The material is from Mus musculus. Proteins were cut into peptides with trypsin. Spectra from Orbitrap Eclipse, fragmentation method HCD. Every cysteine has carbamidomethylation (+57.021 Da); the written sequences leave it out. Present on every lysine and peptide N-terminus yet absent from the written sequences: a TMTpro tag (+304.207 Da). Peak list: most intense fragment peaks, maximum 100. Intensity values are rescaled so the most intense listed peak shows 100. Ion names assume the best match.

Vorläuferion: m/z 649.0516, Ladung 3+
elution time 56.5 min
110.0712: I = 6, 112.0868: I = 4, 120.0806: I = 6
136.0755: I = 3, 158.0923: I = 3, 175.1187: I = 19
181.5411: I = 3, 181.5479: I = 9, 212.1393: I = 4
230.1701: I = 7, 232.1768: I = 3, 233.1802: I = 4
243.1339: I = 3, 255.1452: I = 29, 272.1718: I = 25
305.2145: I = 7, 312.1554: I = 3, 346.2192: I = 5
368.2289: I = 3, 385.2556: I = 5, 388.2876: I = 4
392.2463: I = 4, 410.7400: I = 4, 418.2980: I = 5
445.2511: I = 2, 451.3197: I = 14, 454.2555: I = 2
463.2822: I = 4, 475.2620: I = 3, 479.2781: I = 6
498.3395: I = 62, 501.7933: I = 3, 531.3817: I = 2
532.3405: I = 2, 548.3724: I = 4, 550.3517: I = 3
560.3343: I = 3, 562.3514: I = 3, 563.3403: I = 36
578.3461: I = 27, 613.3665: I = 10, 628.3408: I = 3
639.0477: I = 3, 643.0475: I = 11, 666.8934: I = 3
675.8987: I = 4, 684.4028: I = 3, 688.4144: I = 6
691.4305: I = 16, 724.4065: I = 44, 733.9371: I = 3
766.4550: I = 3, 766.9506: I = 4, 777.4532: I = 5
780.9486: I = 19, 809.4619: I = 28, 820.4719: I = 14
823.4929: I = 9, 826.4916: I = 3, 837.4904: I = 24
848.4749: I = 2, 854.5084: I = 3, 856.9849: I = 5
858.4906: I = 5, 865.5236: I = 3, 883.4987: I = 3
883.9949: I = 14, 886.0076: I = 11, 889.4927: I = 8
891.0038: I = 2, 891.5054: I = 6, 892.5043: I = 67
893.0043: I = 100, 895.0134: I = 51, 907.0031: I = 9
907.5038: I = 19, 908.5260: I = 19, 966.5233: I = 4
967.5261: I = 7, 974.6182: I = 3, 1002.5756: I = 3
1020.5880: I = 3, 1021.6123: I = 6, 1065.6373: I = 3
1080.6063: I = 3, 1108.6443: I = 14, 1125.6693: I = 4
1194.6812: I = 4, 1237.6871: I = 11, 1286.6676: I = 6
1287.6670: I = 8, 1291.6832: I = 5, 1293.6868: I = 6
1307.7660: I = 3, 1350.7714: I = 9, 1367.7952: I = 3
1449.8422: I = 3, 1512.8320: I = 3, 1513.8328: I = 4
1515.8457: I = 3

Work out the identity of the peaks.
immonium R-NH3	112.0868
y1-NH3+	158.0923
y1+	175.1187
LE internal	243.1339
y2-NH3+	255.1452
y2+	272.1718
whole tag	305.2145
y3-NH3+	368.2289
y3+	385.2556
b1+	392.2463
y8++	463.2822
b2+	479.2781
y4+	498.3395
a3+	550.3517
b3-H2O+	560.3343
y10++	563.3403
b3+	578.3461
y5+	613.3665
parent-H2O+++	643.0475
b10++	666.8934
y12++	684.4028
b4+	691.4305
b11++	724.4065
y13++	733.9371
y14++	777.4532
b12++	780.9486
y7-NH3+	809.4619
b5+	820.4719
y7+	826.4916
b13++	837.4904
b6-H2O+	889.4927
b6+	907.5038
y8-NH3+	908.5260
b7-H2O+	1002.5756
b7+	1020.5880
y9-NH3+	1021.6123
y10-NH3+	1108.6443
y10+	1125.6693
y11-NH3+	1237.6871
y12-NH3+	1350.7714
y12+	1367.7952
y13-NH3+	1449.8422

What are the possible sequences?
#1 SSVLESLVGRDLLPR - 0.99

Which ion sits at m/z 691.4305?
The peak at m/z 691.4305 is the ion b4+, which here means the first 4 residues (SSVL), charge 1+.

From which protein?
Dynamin-1-like protein (Dnm1l, Q8K1M6), residues 39 to 53.

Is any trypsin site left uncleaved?
1 left uncut: after R10.

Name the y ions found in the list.
y1, y2, y3, y4, y5, y7, y8, y10, y12, y13 and y14.